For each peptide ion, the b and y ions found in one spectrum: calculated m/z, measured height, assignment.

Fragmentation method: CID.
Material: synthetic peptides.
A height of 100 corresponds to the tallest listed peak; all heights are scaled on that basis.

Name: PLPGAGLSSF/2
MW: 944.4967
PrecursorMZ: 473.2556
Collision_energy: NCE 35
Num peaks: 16
166.086 55 y1
211.144 6 b2
253.118 13 y2
308.197 9 b3
340.150 71 y3
365.218 2 b4
436.255 16 b5
453.234 17 y4
493.277 15 b6
510.256 16 y5
581.293 2 y6
606.361 100 b7
638.314 1 y7
693.393 16 b8
735.367 7 y8
780.425 36 b9

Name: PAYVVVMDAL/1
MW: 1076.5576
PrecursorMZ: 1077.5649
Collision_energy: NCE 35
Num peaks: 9
332.160 2 b3
431.229 13 b4
530.297 21 b5
629.366 37 b6
647.343 7 y6
746.412 2 y7
760.406 29 b7
875.433 41 b8
946.470 100 b9

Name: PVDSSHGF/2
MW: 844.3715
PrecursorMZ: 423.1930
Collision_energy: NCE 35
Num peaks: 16
166.086 10 y1
197.128 29 b2
223.108 8 y2
224.103 2 y4 2+
312.155 18 b3
325.132 2 y6 2+
340.654 33 b7 2+
360.167 3 y3
374.667 4 y7 2+
399.187 5 b4
447.199 5 y4
534.231 14 y5
623.278 12 b6
649.258 100 y6
680.300 4 b7
748.326 12 y7

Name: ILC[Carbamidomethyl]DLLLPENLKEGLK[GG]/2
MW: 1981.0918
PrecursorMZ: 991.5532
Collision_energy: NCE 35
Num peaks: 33
374.240 1 y2
387.206 2 b3
431.261 1 y3
502.233 5 b4
560.304 1 y4
571.314 1 y9 2+
615.317 9 b5
684.398 2 y11 2+
688.399 6 y5
711.905 2 b12 2+
728.401 27 b6
776.426 1 b13 2+
798.454 2 y13 2+
801.483 4 y6
804.937 2 b14 2+
841.485 28 b7
861.479 3 b15 2+
878.469 7 y14 2+
915.526 4 y7
935.011 16 y15 2+
938.538 3 b8
1044.568 2 y8
1067.581 2 b9
1141.621 100 y9
1181.623 1 b10
1254.705 28 y10
1294.708 3 b11
1367.789 8 y11
1422.802 2 b12
1480.873 2 y12
1551.845 3 b13
1608.867 1 b14
1721.951 7 b15

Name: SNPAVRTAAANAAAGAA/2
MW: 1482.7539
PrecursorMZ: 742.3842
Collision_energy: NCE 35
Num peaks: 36
289.151 3 y4
299.135 1 b3
360.188 3 y5
370.172 3 b4
399.217 2 b8 2+
431.225 4 y6
469.241 3 b5
470.254 5 b10 2+
508.268 1 y12 2+
527.275 7 b11 2+
545.268 10 y7
557.802 4 y13 2+
562.794 7 b12 2+
593.320 3 y14 2+
598.313 22 b13 2+
616.305 16 y8
625.342 24 b6
633.831 31 b14 2+
641.847 27 y15 2+
662.342 65 b15 2+
687.342 11 y9
697.860 100 b16 2+
698.868 51 y16 2+
726.389 10 b7
758.379 3 y10
797.426 14 b8
859.427 4 y11
868.464 16 b9
939.501 20 b10
1015.528 7 y12
1053.544 15 b11
1114.596 2 y13
1124.581 10 b12
1195.618 12 b13
1266.655 4 b14
1323.676 1 b15

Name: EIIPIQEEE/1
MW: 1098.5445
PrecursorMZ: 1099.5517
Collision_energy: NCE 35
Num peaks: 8
534.204 5 y4
566.355 2 b5
694.413 3 b6
744.341 100 y6
823.456 14 b7
857.425 12 y7
952.499 53 b8
970.509 4 y8

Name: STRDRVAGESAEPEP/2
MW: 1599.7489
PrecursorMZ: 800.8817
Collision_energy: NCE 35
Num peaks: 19
342.166 5 y3
345.188 1 b3
460.215 18 b4
486.746 8 b9 2+
530.263 2 b10 2+
542.246 1 y5
565.781 10 b11 2+
616.316 10 b5
630.302 100 b12 2+
678.829 8 b13 2+
706.842 5 y13 2+
743.350 100 b14 2+
786.422 6 b7
843.443 1 b8
972.486 4 b9
1130.555 2 b11
1141.548 17 y11
1256.575 2 y12
1259.597 5 b12

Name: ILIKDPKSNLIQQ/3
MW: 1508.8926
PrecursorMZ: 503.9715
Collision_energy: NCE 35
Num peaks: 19
147.076 5 y1
227.175 11 b2
275.135 5 y2
340.259 2 b3
340.721 1 b6 2+
388.219 3 y3
404.768 1 b7 2+
448.284 1 b8 2+
464.267 27 y8 2+
468.354 3 b4
561.848 15 b10 2+
583.381 14 b5
585.828 4 y10 2+
618.390 39 b11 2+
642.370 32 y11 2+
680.434 1 b6
682.419 100 b12 2+
698.912 5 y12 2+
1009.604 6 b9

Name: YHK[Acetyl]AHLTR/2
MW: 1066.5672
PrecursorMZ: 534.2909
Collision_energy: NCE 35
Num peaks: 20
175.119 4 y1
263.658 1 y4 2+
271.640 1 b4 2+
276.167 8 y2
299.177 2 y5 2+
301.130 47 b2
384.230 3 y6 2+
389.251 22 y3
396.711 2 b6 2+
447.235 1 b7 2+
452.759 42 y7 2+
471.235 29 b3
526.310 100 y4
542.272 5 b4
597.347 35 y5
679.331 10 b5
767.452 62 y6
792.415 8 b6
893.463 4 b7
904.511 2 y7

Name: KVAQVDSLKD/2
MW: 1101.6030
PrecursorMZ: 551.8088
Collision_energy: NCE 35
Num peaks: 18
228.171 3 b2
262.140 14 y2
299.208 4 b3
364.701 3 b7 2+
375.224 2 y3
427.266 3 b4
462.256 29 y4
485.290 9 b9 2+
526.335 13 b5
577.283 11 y5
641.362 35 b6
676.351 10 y6
728.394 7 b7
804.410 6 y7
841.478 100 b8
875.447 45 y8
969.573 2 b9
974.515 30 y9